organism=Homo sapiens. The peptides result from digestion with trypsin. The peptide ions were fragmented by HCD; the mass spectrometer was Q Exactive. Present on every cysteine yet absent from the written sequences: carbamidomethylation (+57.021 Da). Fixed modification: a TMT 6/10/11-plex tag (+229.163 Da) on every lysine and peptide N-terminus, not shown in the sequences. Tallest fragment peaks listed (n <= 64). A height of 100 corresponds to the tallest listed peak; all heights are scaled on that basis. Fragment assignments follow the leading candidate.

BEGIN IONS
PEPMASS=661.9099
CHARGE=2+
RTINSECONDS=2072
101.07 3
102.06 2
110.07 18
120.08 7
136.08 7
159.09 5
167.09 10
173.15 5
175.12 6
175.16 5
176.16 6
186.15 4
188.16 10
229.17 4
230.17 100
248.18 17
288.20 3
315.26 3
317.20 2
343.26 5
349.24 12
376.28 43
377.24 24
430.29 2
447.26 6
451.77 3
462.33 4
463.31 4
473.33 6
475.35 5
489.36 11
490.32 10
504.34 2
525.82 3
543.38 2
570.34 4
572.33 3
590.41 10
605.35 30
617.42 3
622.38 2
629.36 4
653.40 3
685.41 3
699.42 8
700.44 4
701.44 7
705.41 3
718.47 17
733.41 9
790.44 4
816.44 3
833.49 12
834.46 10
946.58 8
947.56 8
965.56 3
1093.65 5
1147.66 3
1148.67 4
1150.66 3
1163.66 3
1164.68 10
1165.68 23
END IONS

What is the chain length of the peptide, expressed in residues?
A total of 7 residues.

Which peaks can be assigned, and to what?
376.28  y_1 +K
489.36  y_2 +L
590.41  y_3 +T
718.47  y_4 +Q
833.49  y_5 +D
946.58  y_6 +I
377.24  b_1 +F
605.35  b_3 +ID
733.41  b_4 +Q
834.46  b_5 +T
701.44  y_4-NH3
816.44  b_5-H2O
349.24  a_1
462.33  a_2
705.41  a_4
653.40  precursor-NH3 2+
101.07  immonium Q
120.08  immonium F
230.17  whole tag

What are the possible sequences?
#1 FIDQTLK - near certain, 99%